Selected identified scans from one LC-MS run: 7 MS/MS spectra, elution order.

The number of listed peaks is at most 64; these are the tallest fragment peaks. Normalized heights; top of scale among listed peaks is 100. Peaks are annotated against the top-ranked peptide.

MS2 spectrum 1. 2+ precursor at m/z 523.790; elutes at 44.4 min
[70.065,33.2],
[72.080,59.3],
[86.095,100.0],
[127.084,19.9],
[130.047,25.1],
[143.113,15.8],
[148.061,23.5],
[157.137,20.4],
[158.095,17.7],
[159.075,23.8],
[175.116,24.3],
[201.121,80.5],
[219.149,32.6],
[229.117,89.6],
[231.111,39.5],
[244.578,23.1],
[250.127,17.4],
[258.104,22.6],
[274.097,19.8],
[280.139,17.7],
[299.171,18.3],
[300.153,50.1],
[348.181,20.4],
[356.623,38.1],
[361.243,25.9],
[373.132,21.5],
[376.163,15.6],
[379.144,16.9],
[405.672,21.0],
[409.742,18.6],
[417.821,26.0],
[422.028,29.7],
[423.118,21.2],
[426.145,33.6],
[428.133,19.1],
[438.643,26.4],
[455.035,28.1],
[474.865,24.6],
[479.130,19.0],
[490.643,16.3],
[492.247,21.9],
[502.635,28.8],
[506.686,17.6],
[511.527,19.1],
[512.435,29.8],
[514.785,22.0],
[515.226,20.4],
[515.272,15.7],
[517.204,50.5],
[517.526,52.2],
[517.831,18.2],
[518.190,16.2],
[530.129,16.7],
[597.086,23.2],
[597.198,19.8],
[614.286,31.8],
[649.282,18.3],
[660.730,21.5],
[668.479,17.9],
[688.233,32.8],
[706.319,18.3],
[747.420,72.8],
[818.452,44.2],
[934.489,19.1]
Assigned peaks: [(86.10, "immonium L/I"), (201.12, "a2"), (229.12, "b2"), (300.15, "b3"), (361.24, "y3"), (373.13, "internal-DAGE"), (514.79, "precursor-18^2+"), (515.27, "precursor-17^2+"), (747.42, "y7"), (818.45, "y8")]
Assignment: LDAGESITLK (fairly high, 85%)

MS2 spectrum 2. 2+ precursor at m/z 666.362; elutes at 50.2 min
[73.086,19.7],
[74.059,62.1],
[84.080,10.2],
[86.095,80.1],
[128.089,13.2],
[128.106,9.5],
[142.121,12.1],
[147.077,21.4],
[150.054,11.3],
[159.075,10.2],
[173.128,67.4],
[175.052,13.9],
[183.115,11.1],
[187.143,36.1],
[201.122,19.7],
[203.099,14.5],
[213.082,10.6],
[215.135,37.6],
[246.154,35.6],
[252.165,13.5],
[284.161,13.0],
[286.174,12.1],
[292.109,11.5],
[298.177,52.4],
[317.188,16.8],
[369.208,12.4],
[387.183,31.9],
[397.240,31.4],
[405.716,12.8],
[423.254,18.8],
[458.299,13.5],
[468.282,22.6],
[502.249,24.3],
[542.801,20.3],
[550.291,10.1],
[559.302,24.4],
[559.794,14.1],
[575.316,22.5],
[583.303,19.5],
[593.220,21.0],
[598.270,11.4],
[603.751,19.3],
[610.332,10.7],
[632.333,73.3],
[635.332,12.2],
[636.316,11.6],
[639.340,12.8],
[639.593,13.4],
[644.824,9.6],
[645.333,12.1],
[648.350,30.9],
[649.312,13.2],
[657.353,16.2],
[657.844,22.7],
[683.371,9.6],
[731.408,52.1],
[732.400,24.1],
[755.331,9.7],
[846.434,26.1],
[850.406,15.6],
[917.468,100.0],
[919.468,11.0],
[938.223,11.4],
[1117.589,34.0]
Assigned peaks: [(74.06, "immonium T"), (86.10, "immonium L/I"), (173.13, "internal-TV-28"), (183.12, "internal-TV-18"), (187.14, "a2"), (201.12, "internal-TV"), (215.14, "b2"), (246.15, "y2"), (298.18, "b3-18"), (397.24, "b4-18"), (468.28, "b5-18"), (550.29, "y11-18^2+"), (559.30, "y11^2+"), (575.32, "y5"), (583.30, "b6-18"), (632.33, "y6"), (657.35, "precursor-18^2+"), (657.84, "precursor-17^2+"), (731.41, "y7"), (846.43, "y8"), (917.47, "y9"), (1117.59, "y11")]
Assignment: LTTVADVGETVAR (high, 99%)

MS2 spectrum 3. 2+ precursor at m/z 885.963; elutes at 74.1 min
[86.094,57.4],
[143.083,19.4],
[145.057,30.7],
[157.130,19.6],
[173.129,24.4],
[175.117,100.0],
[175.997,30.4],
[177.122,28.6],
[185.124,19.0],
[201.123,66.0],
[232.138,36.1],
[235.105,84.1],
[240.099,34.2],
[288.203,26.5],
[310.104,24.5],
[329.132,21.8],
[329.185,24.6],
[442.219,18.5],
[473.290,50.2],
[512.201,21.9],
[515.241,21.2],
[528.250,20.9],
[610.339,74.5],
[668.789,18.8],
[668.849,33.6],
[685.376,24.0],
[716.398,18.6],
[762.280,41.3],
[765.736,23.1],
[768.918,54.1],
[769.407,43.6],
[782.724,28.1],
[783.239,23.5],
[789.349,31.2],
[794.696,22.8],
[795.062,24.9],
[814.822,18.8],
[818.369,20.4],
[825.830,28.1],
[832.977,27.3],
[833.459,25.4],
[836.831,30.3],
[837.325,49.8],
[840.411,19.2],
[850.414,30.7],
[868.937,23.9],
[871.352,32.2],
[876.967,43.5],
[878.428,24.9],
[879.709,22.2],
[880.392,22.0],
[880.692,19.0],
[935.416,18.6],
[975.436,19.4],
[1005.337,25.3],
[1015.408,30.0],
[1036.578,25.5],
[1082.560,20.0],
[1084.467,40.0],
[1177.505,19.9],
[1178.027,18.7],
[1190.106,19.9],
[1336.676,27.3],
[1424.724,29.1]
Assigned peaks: [(86.09, "immonium L/I"), (175.12, "y1"), (235.11, "b2"), (288.20, "y2"), (473.29, "y4"), (610.34, "y5"), (668.85, "y12^2+"), (768.92, "y14^2+"), (789.35, "b8-17"), (876.97, "precursor-18^2+"), (935.42, "b9"), (1036.58, "y9"), (1336.68, "y12")]
Assignment: YALSQDGAEIIHNALR (high, 99%)

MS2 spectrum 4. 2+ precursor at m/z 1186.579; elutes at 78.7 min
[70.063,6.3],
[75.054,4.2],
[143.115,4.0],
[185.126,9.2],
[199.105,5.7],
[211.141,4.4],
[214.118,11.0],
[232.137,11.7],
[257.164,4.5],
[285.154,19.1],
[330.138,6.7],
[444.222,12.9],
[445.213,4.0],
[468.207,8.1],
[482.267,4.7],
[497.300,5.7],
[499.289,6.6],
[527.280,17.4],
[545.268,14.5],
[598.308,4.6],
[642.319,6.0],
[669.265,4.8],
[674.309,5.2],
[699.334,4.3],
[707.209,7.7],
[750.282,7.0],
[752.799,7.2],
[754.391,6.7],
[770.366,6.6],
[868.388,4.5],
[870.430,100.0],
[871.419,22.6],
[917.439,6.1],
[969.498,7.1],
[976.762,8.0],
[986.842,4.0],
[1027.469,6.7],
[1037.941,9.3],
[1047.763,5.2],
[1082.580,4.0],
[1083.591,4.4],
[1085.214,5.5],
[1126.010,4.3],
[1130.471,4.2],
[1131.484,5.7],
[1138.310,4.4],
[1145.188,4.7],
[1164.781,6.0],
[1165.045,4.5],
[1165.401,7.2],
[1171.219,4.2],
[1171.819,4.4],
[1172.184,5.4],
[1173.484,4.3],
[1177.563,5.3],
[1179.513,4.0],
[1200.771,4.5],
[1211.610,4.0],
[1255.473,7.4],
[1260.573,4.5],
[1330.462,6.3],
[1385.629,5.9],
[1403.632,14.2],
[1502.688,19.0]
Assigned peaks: [(70.06, "immonium P"), (185.13, "internal-AI"), (199.11, "internal-TP"), (214.12, "b3"), (232.14, "y2"), (285.15, "b4"), (330.14, "y3-17"), (444.22, "y4"), (499.29, "a6"), (527.28, "b6"), (545.27, "y5"), (598.31, "b7"), (674.31, "y6"), (770.37, "b9"), (870.43, "y8"), (917.44, "b10"), (969.50, "y9"), (1082.58, "y10"), (1083.59, "y10 13C"), (1177.56, "precursor-18^2+"), (1211.61, "y11"), (1385.63, "b14-18"), (1403.63, "b14"), (1502.69, "b15")]
Assignment: AAAAIEAGDFDEEIVPVETPDGR (fairly high, 90%)

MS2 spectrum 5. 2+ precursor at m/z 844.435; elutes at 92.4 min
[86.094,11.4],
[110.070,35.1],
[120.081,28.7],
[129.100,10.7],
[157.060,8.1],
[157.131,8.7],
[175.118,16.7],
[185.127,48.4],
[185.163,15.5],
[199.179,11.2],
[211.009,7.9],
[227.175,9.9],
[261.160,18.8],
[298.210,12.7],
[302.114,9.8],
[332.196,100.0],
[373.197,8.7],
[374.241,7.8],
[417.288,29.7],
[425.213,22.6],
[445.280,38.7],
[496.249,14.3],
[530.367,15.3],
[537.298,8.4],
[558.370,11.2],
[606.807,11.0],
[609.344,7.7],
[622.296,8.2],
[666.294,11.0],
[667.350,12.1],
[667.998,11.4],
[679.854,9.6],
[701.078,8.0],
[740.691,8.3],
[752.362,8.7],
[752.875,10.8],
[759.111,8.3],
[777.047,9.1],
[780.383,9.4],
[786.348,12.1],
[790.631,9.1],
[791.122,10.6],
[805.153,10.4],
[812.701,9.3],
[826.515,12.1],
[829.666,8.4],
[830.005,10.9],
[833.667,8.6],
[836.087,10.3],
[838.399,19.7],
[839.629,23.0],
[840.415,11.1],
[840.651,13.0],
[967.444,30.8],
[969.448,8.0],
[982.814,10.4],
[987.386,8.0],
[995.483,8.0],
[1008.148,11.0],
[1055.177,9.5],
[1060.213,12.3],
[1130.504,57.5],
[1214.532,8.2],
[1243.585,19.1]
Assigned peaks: [(86.09, "immonium L/I"), (120.08, "immonium F"), (157.13, "a2"), (175.12, "y1"), (185.13, "b2"), (199.18, "internal-IL-28"), (227.18, "internal-IL"), (261.16, "internal-LF"), (332.20, "b3"), (374.24, "internal-LFI"), (425.21, "y3"), (445.28, "b4"), (496.25, "y4"), (530.37, "a5"), (558.37, "b5"), (609.34, "y5"), (622.30, "y10^2+"), (838.40, "y7"), (967.44, "y8"), (1130.50, "y9"), (1243.59, "y10")]
Assignment: ALFILYENDLASYR (high, 99%)

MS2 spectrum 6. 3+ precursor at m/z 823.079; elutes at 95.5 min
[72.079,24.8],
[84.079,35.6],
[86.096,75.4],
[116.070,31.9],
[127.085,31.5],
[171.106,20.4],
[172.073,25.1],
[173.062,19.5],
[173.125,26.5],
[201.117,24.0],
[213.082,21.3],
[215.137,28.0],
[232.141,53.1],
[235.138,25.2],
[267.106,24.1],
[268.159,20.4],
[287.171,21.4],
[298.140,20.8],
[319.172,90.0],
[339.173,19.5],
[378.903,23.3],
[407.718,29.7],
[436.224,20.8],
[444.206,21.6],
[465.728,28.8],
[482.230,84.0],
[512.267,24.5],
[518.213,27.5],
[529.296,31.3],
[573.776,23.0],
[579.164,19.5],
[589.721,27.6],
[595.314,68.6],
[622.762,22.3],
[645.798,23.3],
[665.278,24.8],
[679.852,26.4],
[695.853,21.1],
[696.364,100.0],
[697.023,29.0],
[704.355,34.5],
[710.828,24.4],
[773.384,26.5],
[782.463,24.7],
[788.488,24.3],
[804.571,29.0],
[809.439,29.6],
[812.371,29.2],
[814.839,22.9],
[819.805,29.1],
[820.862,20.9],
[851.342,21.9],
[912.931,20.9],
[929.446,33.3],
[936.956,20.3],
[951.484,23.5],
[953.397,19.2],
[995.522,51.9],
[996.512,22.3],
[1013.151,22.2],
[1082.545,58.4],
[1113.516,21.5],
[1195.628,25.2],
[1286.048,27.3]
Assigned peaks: [(72.08, "immonium V"), (86.10, "immonium L/I"), (215.14, "a2"), (232.14, "y2"), (319.17, "y3"), (482.23, "y4"), (595.31, "y5"), (695.85, "y13-17^2+"), (696.36, "y6"), (704.36, "y13^2+"), (809.44, "y7"), (929.45, "b10"), (995.52, "y9"), (1082.55, "y10"), (1195.63, "y11")]
Assignment: EITGGVSVADMPDLSGELTLYSGR (fairly high, 90%)

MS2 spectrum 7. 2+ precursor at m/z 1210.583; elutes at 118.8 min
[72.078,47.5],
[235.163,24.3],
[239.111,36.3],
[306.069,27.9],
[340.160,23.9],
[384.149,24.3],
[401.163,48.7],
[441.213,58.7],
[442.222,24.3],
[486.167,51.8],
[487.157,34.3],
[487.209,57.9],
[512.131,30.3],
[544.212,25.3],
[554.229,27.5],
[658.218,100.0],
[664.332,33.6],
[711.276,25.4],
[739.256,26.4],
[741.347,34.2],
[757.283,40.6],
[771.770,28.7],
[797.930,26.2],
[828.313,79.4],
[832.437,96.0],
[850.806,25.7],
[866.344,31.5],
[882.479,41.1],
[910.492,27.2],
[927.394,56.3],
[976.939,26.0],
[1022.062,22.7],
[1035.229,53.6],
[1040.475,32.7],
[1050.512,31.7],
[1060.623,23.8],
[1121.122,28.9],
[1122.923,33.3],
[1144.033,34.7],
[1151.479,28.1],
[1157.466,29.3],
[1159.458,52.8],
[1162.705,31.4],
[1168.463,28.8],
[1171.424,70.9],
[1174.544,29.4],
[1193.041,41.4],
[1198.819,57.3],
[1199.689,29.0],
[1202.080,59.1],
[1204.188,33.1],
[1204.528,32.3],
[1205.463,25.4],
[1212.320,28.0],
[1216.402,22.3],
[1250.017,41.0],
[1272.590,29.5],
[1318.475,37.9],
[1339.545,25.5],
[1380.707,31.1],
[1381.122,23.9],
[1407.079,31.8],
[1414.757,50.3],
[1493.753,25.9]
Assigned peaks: [(72.08, "immonium V"), (441.21, "y3"), (486.17, "b4"), (658.22, "b6"), (741.35, "y5"), (757.28, "b7"), (828.31, "b8"), (832.44, "y14^2+"), (910.49, "y16^2+"), (927.39, "b9"), (1040.48, "b10"), (1050.51, "b19-17^2+"), (1202.08, "precursor-17^2+"), (1380.71, "b13"), (1493.75, "b14")]
Assignment: [Gln->pyro-Glu]-QMNEDGVAVILNLLGEHYHER (high, 99%)

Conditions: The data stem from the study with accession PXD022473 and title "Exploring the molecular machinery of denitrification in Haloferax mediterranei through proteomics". In terms of species, the sample is from Haloferax mediterranei ATCC 33500. Recorded for this sample: strain: R-4 (ATCC 33500); material: membrane fraction (detergent micelles); genotype: wild type; treatment: anaerobic with 50 mM nitrate (denitrifying); time: 6 days anaerobic incubation; medium: 20% salt water with 0.5% yeast extract; extract: Triton X-100 solubilised membrane proteins; method: reversed-phase peptide LC, positive ESI QTOF, Auto MS/MS. Enzyme used for proteolysis: trypsin. Fragment ions were generated by CID.